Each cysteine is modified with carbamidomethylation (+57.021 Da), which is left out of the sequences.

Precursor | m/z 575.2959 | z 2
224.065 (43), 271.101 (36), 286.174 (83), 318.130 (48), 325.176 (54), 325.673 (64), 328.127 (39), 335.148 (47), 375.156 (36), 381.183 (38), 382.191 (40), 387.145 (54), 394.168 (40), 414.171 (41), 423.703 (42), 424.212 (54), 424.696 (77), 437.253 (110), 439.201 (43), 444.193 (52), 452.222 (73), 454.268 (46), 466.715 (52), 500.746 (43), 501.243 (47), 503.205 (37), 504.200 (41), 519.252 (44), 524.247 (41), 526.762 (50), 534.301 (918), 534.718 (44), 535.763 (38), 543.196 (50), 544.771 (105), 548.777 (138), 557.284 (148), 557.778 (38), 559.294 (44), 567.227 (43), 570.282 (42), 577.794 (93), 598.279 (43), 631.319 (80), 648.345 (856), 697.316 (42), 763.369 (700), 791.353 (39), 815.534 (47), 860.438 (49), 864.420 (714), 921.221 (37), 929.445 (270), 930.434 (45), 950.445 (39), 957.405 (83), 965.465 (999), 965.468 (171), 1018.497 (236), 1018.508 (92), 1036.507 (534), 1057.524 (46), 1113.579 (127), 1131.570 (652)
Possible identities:
1. LATTDNPYVR (99%)
Molecular formula: C50H80N14O17
Theoretical neutral mass: 1148.5826 Da
Explained intensity: 50%
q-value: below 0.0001
From protein: Organic solvent resistance transport system ATP-binding protein (CCNA_03810, A0A0H3CG33)
Location: 232-241
Species: Caulobacter vibrioides
Peptide ends: one end was not made by the enzyme
Order not fixed by the main ion series: Y8-R10
Fragment assignments: 286.174 [b3]; 318.130 [int TTD]; 382.191 [y6^2]; 423.703 [y7-H2O^2]; 437.253 [y3]; 534.301 [y4]; 598.279 [b6-H2O]; 631.319 [y5-NH3]; 648.345 [y5]; 763.369 [y6]; 864.420 [y7]; 965.468 [y8]; 1018.497 [y9-H2O]; 1036.507 [y9]

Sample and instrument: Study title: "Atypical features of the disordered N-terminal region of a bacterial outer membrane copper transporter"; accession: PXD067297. The sample derives from Caulobacter vibrioides NA1000. Sample conditions: strain: NA1000; medium: PYE. The protease used was trypsin. Source instrument: timsTOF Pro.